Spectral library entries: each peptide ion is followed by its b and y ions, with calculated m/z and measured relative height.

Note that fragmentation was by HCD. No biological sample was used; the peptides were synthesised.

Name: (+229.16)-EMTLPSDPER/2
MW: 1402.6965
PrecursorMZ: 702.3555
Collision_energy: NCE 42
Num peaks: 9
175.119 54 y1
304.162 3 y2
359.213 25 b1
401.214 100 y3
490.253 18 b2
591.301 28 b3
700.326 2 y6
704.385 10 b4
1003.497 4 b7

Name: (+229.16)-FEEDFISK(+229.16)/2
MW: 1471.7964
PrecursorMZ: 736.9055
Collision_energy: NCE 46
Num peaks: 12
376.276 21 y1
377.239 33 b1
463.308 33 y2
506.281 31 b2
576.392 9 y3
635.324 16 b3
723.460 8 y4
750.351 100 b4
838.487 2 y5
897.419 13 b5
967.530 1 y6
1010.503 2 b6

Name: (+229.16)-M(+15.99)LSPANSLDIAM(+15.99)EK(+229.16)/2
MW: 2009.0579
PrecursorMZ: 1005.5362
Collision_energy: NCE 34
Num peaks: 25
376.276 100 y1
377.206 65 b1
490.290 41 b2
505.318 40 y2
576.313 4 y8(2+)
577.322 75 b3
652.354 18 y3
717.379 6 y11(2+)
723.391 26 y4
745.412 10 b5
836.475 31 y5
859.455 9 b6
946.487 5 b7
951.502 15 y6
1059.571 3 b8
1064.586 6 y7
1151.618 7 y8
1174.598 15 b9
1265.661 4 y9
1287.682 4 b10
1358.719 4 b11
1433.751 21 y11
1520.783 6 y12
1633.867 3 y13
1634.797 3 b13

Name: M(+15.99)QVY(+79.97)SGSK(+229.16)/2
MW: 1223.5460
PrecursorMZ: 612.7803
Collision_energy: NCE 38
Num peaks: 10
276.101 64 b2
375.170 44 b3
376.276 32 y1
463.308 24 y2
475.233 7 y6(2+)
520.329 61 y3
607.361 100 y4
618.199 3 b4
850.391 84 y5
949.459 36 y6

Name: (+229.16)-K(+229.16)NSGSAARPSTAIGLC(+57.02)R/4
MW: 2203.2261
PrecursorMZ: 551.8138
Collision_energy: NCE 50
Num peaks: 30
175.119 100 y1
294.218 4 b1(2+)
335.150 14 y2
351.239 5 b2(2+)
394.755 7 b3(2+)
410.915 2 b8(3+)
423.266 19 b4(2+)
448.234 4 y3
466.782 55 b5(2+)
502.300 43 b6(2+)
505.255 35 y4
505.960 3 b11(3+)
529.639 5 b12(3+)
537.819 19 b7(2+)
565.809 2 y10(2+)
586.341 3 b14(3+)
587.428 4 b1
601.327 7 y11(2+)
615.870 2 b8(2+)
618.339 17 y5
636.846 2 y12(2+)
689.376 20 y6
758.436 8 b11(2+)
790.424 12 y7
793.954 3 b12(2+)
809.410 2 y16(2+)
877.456 16 y8
974.509 45 y9
1003.594 3 b6
1074.631 4 b7

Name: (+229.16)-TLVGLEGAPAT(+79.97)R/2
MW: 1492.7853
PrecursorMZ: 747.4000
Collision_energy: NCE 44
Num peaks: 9
175.119 46 y1
331.218 100 b1
444.302 79 b2
543.370 46 b3
600.392 65 b4
713.476 25 b5
842.518 19 b6
899.540 31 b7
970.577 15 b8

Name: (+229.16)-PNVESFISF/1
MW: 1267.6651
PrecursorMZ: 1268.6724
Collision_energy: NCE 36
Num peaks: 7
441.266 66 b2
540.334 43 b3
669.377 87 b4
756.409 100 b5
903.477 53 b6
1016.561 19 b7
1103.593 6 b8

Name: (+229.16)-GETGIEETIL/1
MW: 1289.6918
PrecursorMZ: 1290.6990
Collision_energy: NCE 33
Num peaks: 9
287.192 10 b1
416.234 41 b2
517.282 32 b3
574.303 65 b4
687.387 70 b5
816.430 83 b6
945.473 100 b7
1046.520 90 b8
1159.604 42 b9

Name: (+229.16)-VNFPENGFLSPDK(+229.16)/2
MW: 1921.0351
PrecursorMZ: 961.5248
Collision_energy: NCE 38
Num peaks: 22
329.239 47 b1
376.276 100 y1
443.282 83 b2
491.303 5 y2
588.355 63 y3
590.350 41 b3
675.387 32 y4
687.403 2 b4
788.472 13 y5
816.445 6 b5
930.488 5 b6
935.540 3 y6
987.510 5 b7
992.561 5 y7
1106.604 8 y8
1134.578 7 b8
1235.647 2 y9
1247.662 4 b9
1332.700 9 y10
1334.694 5 b10
1479.768 1 y11
1546.774 1 b12

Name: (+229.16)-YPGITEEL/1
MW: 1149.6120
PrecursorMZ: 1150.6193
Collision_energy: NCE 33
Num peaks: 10
261.145 3 y2
393.234 100 b1
490.286 6 b2
491.235 3 y4
547.308 23 b3
660.392 25 b4
758.393 44 y7
761.440 10 b5
890.482 11 b6
1019.525 9 b7

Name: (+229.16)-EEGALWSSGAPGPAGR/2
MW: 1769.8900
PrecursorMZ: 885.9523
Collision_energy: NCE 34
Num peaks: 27
175.119 31 y1
232.140 11 y2
303.178 3 y3
359.213 86 b1
400.230 20 y4
457.252 11 y5
488.255 79 b2
545.277 41 b3
554.305 100 y6
616.314 98 b4
625.342 14 y7
682.363 23 y8
729.398 96 b5
769.395 26 y9
856.427 58 y10
915.477 37 b6
1002.509 16 b7
1042.506 48 y11
1089.541 6 b8
1146.563 21 b9
1155.591 21 y12
1217.600 41 b10
1226.628 8 y13
1283.649 33 y14
1371.674 4 b12
1412.692 16 y15
1596.786 2 b15

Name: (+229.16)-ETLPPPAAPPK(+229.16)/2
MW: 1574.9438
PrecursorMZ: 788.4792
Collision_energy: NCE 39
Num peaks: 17
359.213 31 b1
376.276 53 y1
405.258 4 y6(2+)
453.784 27 y7(2+)
460.260 80 b2
473.328 27 y2
502.311 10 y8(2+)
570.381 100 y3
573.345 61 b3
641.418 13 y4
670.397 10 b4
712.456 3 y5
809.508 12 y6
906.561 13 y7
935.540 2 b7
1003.614 11 y8
1006.577 2 b8

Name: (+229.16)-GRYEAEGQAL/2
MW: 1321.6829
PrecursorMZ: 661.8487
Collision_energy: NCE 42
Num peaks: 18
132.102 82 y1
203.139 44 y2
287.192 7 b1
331.198 1 y3
403.722 17 b5(2+)
443.293 14 b2
468.243 70 b6(2+)
496.754 59 b7(2+)
560.783 100 b8(2+)
588.299 2 y6
596.301 12 b9(2+)
606.356 2 b3
735.399 12 b4
806.436 5 b5
935.478 17 b6
992.500 25 b7
1120.558 11 b8
1191.596 1 b9

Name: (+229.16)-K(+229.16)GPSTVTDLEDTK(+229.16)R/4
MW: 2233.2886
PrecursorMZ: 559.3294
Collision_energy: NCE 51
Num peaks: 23
175.119 100 y1
266.692 5 y2(2+)
294.218 15 b1(2+)
317.216 44 y3(2+)
322.728 32 b2(2+)
371.255 4 b3(2+)
374.729 12 y4(2+)
414.771 40 b4(2+)
465.295 60 b5(2+)
495.793 21 y6(2+)
514.829 13 b6(2+)
532.377 4 y2
565.353 8 b7(2+)
587.428 13 b1
622.866 45 b8(2+)
633.424 21 y3
644.450 6 b2
748.451 8 y4
828.534 3 b4
877.494 6 y5
990.578 11 y6
1105.605 4 y7
1206.653 6 y8